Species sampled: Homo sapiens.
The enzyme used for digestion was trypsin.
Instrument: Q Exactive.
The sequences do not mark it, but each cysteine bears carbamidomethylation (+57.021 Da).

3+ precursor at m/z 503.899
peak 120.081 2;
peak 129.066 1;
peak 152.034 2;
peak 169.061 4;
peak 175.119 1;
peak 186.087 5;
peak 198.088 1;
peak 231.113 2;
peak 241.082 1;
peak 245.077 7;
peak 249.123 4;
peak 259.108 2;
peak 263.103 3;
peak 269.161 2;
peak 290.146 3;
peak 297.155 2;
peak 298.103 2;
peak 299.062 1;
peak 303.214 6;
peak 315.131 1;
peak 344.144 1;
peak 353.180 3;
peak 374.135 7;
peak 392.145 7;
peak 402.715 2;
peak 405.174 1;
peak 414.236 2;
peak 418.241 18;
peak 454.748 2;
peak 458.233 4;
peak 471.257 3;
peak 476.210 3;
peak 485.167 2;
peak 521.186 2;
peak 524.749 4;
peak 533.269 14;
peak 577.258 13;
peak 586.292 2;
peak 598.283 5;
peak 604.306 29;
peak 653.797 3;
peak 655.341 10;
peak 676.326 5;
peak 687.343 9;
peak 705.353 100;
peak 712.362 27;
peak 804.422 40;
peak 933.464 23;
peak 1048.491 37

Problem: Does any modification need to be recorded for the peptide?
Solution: No, nothing to report.

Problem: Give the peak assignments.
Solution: [(303.214, "y2+ +RK"), (418.241, "y3+ +D"), (533.269, "y4+ +D"), (604.306, "y5+ +A"), (705.353, "y6+ +T"), (353.180, "y6++"), (804.422, "y7+ +V"), (402.715, "y7++"), (933.464, "y8+ +E"), (1048.491, "y9+ +D"), (524.749, "y9++"), (598.283, "y10++ +F"), (186.087, "b2+ +GQ"), (315.131, "b3+ +E"), (586.292, "y5-H2O+"), (687.343, "y6-H2O+"), (458.233, "y8-H2O++"), (653.797, "y11-H2O++"), (169.061, "b2-NH3+"), (298.103, "b3-NH3+"), (245.077, "int DE"), (263.103, "int FD"), (344.144, "int DEV"), (374.135, "int EFD-H2O"), (392.145, "int EFD"), (405.174, "int QEF"), (521.186, "int EFDE"), (120.081, "imm. F")]

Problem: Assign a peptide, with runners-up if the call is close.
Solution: GQEFDEVTADDRK
Assignment confidence: 0.99

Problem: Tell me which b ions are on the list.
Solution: b2 and b3.

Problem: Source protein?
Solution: Fatty acid-binding protein, adipocyte (FABP4, P15090), residues 68 to 80.